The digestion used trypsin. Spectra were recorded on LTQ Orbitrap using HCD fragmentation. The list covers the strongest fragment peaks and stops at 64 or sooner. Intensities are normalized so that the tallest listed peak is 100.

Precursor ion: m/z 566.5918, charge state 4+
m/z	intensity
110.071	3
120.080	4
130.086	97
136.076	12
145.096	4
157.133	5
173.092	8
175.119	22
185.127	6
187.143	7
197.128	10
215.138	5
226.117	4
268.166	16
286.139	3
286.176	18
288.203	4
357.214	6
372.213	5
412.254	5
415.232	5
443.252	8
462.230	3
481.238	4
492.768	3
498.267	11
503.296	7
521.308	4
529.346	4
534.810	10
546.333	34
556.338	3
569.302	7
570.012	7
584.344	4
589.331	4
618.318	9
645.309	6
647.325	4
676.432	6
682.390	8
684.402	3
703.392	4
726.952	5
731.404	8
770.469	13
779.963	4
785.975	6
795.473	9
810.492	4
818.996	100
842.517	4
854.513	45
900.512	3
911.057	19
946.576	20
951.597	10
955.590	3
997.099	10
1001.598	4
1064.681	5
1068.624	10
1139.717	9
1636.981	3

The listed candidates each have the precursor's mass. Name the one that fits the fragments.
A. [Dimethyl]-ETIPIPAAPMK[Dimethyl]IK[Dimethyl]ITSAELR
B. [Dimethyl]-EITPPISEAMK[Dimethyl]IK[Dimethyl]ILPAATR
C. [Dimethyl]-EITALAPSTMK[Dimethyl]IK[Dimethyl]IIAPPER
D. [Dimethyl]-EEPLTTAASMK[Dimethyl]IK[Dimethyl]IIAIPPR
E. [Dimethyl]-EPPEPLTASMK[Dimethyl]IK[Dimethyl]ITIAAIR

Answer: C

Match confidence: 0.90
Fragment matches:
* 818.996 = y14++
* 130.086 = a1
* 854.513 = y15++
* 546.333 = y14+++
* 175.119 = y1
* 946.576 = y17++
* 911.057 = y16++
* 286.176 = internal ITA
* 268.166 = internal ITA-H2O
* 770.469 = y13++
* 498.267 = y4
* 951.597 = y8
* 197.128 = internal IT-H2O
* 997.099 = y18++
* 795.473 = y7
* 173.092 = internal TA
* 682.390 = y6
* 443.252 = b4
* 570.012 = y15+++
* 187.143 = internal IT-CO
* 569.302 = y5
* 676.432 = y11++
* 357.214 = internal TALA
* 185.127 = internal AL
* 726.952 = y12++
* 1064.681 = y9
* 372.213 = b3
* 157.133 = internal AL-CO
* 215.138 = internal IT
* 481.238 = y4-NH3
* 145.096 = internal TA-CO
* 286.139 = internal PST
* 1636.981 = y14
* 556.338 = b5